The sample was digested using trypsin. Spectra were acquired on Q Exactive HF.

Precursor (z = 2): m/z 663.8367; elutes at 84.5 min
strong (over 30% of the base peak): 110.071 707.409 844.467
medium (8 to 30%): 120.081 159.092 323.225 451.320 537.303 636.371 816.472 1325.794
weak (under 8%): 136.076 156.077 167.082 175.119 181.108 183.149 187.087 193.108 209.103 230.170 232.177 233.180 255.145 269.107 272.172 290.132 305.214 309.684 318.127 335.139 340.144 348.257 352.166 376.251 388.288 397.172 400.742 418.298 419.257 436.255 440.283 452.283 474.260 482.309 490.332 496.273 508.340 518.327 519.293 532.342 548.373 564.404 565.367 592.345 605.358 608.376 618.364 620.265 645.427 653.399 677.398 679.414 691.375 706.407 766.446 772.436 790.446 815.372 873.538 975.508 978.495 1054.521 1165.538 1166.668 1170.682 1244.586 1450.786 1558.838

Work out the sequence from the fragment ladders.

With m/z 663.8367 and charge 2+, the precursor has a neutral mass of 1325.659 Da.

b ions, from the N-terminus, starting at a proton (1.007):
b1 436.255: +435.248 = M with the terminal +304.21
b2 537.303: +101.048 = T
b3 636.371: +99.068 = V
b4 707.409: +71.038 = A
b5 844.467: +137.058 = H
b6 975.508: +131.041 = M
Remaining mass between the last b ion and MH+ - H2O: 333.15 = maybe F + W; order not shown

Result: [TMTpro]-MTVAHM[333.15 Da], incomplete where a mass is shown.

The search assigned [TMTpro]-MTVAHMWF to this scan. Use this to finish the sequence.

WF weighs 333.148, for the gap of 333.15.
The whole peptide comes to 1325.659 Da, against 1325.659 measured.

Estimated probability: 95%
Ion assignments: 352.166 y2 | 620.265 y4 | 436.255 b1 | 537.303 b2 | 636.371 b3 | 707.409 b4 | 844.467 b5 | 975.508 b6 | 519.293 b2-H2O | 618.364 b3-H2O | 608.376 a3 | 679.414 a4 | 816.472 a5 | 181.108 int. AH-CO | 209.103 int. AH | 269.107 int. HM | 290.132 int. MW-CO | 318.127 int. MW | 340.144 int. AHM | 110.071 immonium H | 120.081 immonium F | 159.092 immonium W | 305.214 cleaved tag